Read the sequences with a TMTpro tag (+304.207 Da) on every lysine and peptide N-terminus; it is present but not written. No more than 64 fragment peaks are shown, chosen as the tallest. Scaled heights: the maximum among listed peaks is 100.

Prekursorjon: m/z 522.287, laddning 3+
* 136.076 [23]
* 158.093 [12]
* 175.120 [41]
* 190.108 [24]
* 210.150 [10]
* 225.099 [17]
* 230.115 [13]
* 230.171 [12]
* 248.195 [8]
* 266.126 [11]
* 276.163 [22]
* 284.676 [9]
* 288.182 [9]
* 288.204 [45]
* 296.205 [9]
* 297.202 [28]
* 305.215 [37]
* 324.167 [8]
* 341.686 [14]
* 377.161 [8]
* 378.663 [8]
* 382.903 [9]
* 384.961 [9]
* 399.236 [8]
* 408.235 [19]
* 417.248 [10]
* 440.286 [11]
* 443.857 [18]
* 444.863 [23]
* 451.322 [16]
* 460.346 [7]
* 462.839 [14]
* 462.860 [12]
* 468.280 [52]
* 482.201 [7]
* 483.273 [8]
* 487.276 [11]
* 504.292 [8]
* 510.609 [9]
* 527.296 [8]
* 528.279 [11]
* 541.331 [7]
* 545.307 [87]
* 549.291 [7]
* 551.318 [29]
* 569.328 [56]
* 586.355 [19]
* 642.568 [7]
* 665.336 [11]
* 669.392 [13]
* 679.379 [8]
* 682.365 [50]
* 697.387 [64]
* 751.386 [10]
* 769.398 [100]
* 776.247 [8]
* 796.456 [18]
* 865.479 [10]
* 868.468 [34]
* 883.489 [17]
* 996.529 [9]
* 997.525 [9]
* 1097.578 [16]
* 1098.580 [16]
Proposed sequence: YTQVSHQELR
Assignment confidence: 99%
Other candidates: none close
Modified residues: only the fixed ones; Elemental formula: C62[13C]7H110N18[15N]2O21; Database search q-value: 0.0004; Protein: Glycerophosphodiester phosphodiesterase domain-containing protein 5 (Gdpd5, Q640M6); Protein's organism: Mus musculus; Observed mass: 1563.839 Da; Stretches of unproven order: none
Annotation:
imm(Y): 136.076
y1-NH3+: 158.093
y1+: 175.120
int SH: 225.099
int TQ: 230.115
int HQ: 266.126
y2+: 288.204
intact tag: 305.215
int VSH: 324.167
y5++: 341.686
y3-H2O+: 399.236
y3+: 417.248
a1+: 440.286
b1+: 468.280
int SHQE: 482.201
y4-H2O+: 527.296
y4-NH3+: 528.279
a2+: 541.331
y4+: 545.307
y9++: 549.291
b2-H2O+: 551.318
b2+: 569.328
y5-NH3+: 665.336
a3+: 669.392
b3-H2O+: 679.379
y5+: 682.365
b3+: 697.387
y6-H2O+: 751.386
y6+: 769.398
b4+: 796.456
b5-H2O+: 865.479
y7+: 868.468
b5+: 883.489
y8+: 996.529
y8+ 13C: 997.525
y9+: 1097.578
y9+ 13C: 1098.580

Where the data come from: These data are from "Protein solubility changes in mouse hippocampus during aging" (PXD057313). The specimen is from Mus musculus. Sample conditions: run type: fraction series; material: hippocampus; fraction: 34. Protease for the digest: trypsin. Acquisition: HCD on Orbitrap Exploris 480.